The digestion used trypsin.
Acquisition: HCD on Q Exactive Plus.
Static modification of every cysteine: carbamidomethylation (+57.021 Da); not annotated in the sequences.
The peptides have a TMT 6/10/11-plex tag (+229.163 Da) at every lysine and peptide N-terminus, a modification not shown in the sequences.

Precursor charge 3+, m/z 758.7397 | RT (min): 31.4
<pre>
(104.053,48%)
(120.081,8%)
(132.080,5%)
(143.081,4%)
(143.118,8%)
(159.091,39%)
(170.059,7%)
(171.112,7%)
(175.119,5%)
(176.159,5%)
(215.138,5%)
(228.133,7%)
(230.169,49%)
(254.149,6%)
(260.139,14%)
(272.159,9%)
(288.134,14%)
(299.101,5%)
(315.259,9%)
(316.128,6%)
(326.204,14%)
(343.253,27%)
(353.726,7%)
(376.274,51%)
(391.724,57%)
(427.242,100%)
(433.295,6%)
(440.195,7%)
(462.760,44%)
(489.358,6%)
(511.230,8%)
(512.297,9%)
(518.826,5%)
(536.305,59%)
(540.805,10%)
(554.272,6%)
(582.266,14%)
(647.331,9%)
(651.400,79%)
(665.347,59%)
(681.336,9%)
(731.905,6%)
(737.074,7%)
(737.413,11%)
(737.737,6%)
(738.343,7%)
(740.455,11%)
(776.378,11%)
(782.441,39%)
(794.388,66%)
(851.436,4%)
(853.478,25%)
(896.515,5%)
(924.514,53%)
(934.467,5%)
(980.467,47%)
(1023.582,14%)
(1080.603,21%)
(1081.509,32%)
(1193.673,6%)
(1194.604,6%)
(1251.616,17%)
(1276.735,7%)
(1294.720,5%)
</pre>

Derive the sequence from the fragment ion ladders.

The precursor sits at m/z 758.7397 with charge 3+, so the neutral mass is 2273.197 Da.

y-ion series, C-terminus onward, starting at 19.018 (water plus a proton):
y1 376.274: +357.256 = K(+229.16)
y2 536.305: +160.031 = C(+57.02)
y3 665.347: +129.042 = E
y4 794.388: +129.041 = E
y5 980.467: +186.079 = W
y6 1081.509: +101.042 = T
y7 1194.604: +113.095 = L/I
y8 1251.616: +57.012 = G
Step from the last y ion to MH+: 1022.59 = unidentified residues

With a proton (1.007) as the starting point, the b ladder from the N-terminus reads:
b1 343.253: +342.246 = L/I with the terminal +229.16
b(n) 651.400: +308.147 = unidentified residues
b(n) 782.441: +131.041 = M
b(n) 853.478: +71.037 = A
b(n) 924.514: +71.036 = A
b(n) 1023.582: +99.068 = V
b(n) 1080.603: +57.021 = G

The steps fix L[308.147 Da]MAAVGLTWEECK, where a mass stands for residues that they leave open. L stands for leucine or isoleucine, which have the same mass.

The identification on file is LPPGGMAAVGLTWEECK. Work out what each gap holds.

308.147: PPGG, 308.148 by calculation
The peptide's calculated mass is 2273.195 Da.

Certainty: 99%
Peak identities: [(376.274, "y(1)"), (536.305, "y(2)"), (665.347, "y(3)"), (794.388, "y(4)"), (980.467, "y(5)"), (1081.509, "y(6)"), (1194.604, "y(7)"), (1251.616, "y(8)"), (343.253, "b(1)"), (651.400, "b(5)"), (782.441, "b(6)"), (853.478, "b(7)"), (924.514, "b(8)"), (1023.582, "b(9)"), (1080.603, "b(10)"), (647.331, "y(3)-H2O"), (776.378, "y(4)-H2O"), (1276.735, "b(12)-H2O"), (315.259, "a(1)"), (896.515, "a(8)"), (143.081, "internal AA"), (143.118, "internal AV-CO"), (171.112, "internal AV"), (215.138, "internal LT"), (228.133, "internal AVG"), (254.149, "internal GLT-H2O"), (260.139, "internal TW-CO"), (272.159, "internal GLT"), (288.134, "internal TW"), (316.128, "internal WE"), (440.195, "internal PPGGM"), (511.230, "internal PPGGMA"), (104.053, "Imm-M"), (159.091, "Imm-W"), (230.169, "tag ion")]